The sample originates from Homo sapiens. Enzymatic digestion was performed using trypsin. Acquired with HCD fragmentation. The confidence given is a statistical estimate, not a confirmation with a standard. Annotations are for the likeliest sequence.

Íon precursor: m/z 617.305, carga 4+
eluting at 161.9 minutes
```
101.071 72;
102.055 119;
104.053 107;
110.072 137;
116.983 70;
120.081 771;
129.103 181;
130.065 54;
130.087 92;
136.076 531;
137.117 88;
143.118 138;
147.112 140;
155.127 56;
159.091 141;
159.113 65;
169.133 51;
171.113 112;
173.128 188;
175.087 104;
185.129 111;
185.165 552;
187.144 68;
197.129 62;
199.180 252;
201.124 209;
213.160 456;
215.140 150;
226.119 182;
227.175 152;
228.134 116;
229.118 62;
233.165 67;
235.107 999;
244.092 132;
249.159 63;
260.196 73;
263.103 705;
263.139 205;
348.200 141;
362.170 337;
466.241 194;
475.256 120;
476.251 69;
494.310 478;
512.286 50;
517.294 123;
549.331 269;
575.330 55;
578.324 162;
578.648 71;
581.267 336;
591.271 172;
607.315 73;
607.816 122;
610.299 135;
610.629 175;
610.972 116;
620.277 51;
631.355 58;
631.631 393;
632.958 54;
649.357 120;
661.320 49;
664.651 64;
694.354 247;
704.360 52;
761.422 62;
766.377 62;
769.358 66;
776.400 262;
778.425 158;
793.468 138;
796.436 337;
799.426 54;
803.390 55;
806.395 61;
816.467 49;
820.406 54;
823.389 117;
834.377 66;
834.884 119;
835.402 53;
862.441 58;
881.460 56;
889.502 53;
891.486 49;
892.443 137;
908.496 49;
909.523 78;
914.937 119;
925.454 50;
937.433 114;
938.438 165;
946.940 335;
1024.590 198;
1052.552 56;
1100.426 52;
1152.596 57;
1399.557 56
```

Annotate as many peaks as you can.
147.112 -> y_1 +K | 260.196 -> y_2 +L | 494.310 -> y_4 +PH | 793.468 -> y_6 +WI | 908.496 -> y_7 +D | 661.320 -> y_10^2 +HM(ox)E | 834.377 -> y_13^2 +MSQ | 946.940 -> y_15^2 +PQ | 631.631 -> y_15^3 | 664.651 -> y_16^3 +V | 263.103 -> b_2 +DF | 362.170 -> b_3 +V | 475.256 -> b_4 +L | 799.426 -> b_7 +VPQ | 129.103 -> y_1-18 | 130.087 -> y_1-17 | 914.937 -> y_15-64^2 | 938.438 -> y_15-17^2 | 235.107 -> a_2 | 348.200 -> int IPH | 101.071 -> imm Q | 102.055 -> imm E | 104.053 -> imm M | 110.072 -> imm H | 120.081 -> imm F | 159.091 -> imm W | 834.884 -> y_13^2+i

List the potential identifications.
DFVLVPQMSQHM(ox)EDWIPHLK
Confidence: high
Close rivals: DFVLVPQM(ox)SQHMEDWIPHLK, very low
Localization is not certain.